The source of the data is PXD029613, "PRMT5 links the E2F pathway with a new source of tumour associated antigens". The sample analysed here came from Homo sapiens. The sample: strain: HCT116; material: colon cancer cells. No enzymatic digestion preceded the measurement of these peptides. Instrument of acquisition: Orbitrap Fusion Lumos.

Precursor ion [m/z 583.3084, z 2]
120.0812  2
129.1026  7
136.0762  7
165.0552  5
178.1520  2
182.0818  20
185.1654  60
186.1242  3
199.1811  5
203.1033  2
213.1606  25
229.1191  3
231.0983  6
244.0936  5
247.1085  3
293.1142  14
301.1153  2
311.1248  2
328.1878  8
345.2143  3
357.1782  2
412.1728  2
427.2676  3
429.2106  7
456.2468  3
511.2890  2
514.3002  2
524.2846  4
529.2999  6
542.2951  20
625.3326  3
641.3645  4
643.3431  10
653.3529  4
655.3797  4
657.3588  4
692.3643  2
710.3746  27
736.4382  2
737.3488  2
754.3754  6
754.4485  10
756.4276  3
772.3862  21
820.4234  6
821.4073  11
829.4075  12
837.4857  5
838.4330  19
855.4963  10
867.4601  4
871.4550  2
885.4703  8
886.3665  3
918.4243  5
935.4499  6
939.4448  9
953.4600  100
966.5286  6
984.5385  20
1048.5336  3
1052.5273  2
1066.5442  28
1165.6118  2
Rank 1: VLDQGKITEY (99%)
Modified residues: none | Formula: C52H84N12O18 | Calculated mass: 1164.6027 Da | Cleavages seen: 9 of 9 | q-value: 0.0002 | Source protein: ATP-binding cassette sub-family B member 10, mitochondrial (ABCB10, Q9NRK6) | Residues: 703-712 | Organism: Homo sapiens
Ion assignments: y8 (953.4600); a2 (185.1654); y9 (1066.5442); y6 (710.3746); b2 (213.1606); y1 (182.0818); b9 (984.5385); y7 (838.4330); y2-H2O (293.1142); y7-NH3 (821.4073); b8 (855.4963); b7 (754.4485); b3 (328.1878); int. DQGK (429.2106); imm(Y) (136.0762); b9-H2O (966.5286); y7-H2O (820.4234); y8-H2O (935.4499); int. TE (231.0983); int. DQ (244.0936); b8-H2O (837.4857); b6 (641.3645); y5 (653.3529); int. GK (186.1242); y9-H2O (1048.5336); b4 (456.2468); int. LD (229.1191); int. QGKI (427.2676); b7-H2O (736.4382); y2 (311.1248); int. DQG (301.1153); p (1165.6118); y6-H2O (692.3643); int. LDQ (357.1782); y3 (412.1728); int. TE-CO (203.1033)